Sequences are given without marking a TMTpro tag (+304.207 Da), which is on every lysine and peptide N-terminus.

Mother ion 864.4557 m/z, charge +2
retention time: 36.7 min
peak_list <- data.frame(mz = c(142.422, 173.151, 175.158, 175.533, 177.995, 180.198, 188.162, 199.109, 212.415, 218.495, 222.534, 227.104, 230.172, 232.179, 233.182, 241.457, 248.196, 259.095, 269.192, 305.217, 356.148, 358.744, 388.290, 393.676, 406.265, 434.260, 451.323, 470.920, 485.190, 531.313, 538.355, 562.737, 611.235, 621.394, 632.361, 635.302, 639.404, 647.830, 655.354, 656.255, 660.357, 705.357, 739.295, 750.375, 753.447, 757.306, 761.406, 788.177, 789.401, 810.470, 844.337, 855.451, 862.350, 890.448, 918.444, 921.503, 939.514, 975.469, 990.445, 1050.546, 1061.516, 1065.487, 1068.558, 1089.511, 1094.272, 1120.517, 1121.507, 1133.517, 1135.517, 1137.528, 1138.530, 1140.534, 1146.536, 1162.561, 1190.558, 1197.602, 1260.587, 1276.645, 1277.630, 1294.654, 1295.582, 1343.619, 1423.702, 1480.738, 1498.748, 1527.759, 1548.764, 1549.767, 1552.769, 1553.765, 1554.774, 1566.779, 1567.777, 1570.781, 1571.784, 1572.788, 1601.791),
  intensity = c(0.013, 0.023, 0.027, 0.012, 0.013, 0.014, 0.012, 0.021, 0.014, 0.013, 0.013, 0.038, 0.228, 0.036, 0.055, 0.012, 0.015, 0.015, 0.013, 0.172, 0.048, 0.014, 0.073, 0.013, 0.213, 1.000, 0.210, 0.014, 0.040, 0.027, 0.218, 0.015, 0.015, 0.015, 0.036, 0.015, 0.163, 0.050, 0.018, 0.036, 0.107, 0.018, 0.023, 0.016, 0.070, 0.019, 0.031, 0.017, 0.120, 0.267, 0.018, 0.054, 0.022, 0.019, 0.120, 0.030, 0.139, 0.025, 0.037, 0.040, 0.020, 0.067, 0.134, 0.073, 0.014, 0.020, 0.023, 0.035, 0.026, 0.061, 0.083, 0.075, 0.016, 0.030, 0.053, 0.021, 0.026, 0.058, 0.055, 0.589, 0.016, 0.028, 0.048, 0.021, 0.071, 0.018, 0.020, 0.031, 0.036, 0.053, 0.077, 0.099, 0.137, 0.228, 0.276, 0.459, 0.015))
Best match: EPEEEGNTSK
Confidence in the match: high
Chemical formula: C60[13C]14H120N14[15N]4O28; Monoisotopic mass: 1726.8871 Da; Mass error: +5.7 ppm; Share of listed intensity explained: 60%; Cleavages seen: 9 of 9; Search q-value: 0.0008; Protein match: Rab3 GTPase-activating protein non-catalytic subunit (Rab3gap2, Q8BMG7); Location: 58-67; Observed mass: 1726.897 Da; Order taken from the database: none
Explained peaks:
mz,ion
451.323,y1
538.355,y2
639.404,y3
753.447,y4
810.470,y5
939.514,y6
1068.558,y7
1197.602,y8
1294.654,y9
647.830,y9^2
434.260,b1
531.313,b2
660.357,b3
789.401,b4
918.444,b5
975.469,b6
1089.511,b7
1190.558,b8
621.394,y3-H2O
921.503,y6-H2O
1050.546,y7-H2O
1276.645,y9-H2O
1277.630,y9-NH3
406.265,a1
632.361,a3
761.406,a4
890.448,a5
1061.516,a7
1162.561,a8
855.451,p-H2O^2
199.109,PE-CO internal
227.104,PE internal
259.095,EE internal
356.148,PEE internal
485.190,PEEE internal
656.255,PEEEGN internal
305.217,intact tag

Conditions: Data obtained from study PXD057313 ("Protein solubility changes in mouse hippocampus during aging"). Derived from Mus musculus. Hippocampal tissue fractions run on short gels, in-gel trypsin digestion, TMT18-plex labelling, pooled, basic pH RP fractionation, nano C18 90 min gradient LC-MS/MS on Orbitrap Exploris 480, data-dependent HCD. The sample: run type: fraction series; material: hippocampus; fraction: 11. The protease here was trypsin. Instrument and fragmentation method: Orbitrap Exploris 480, HCD.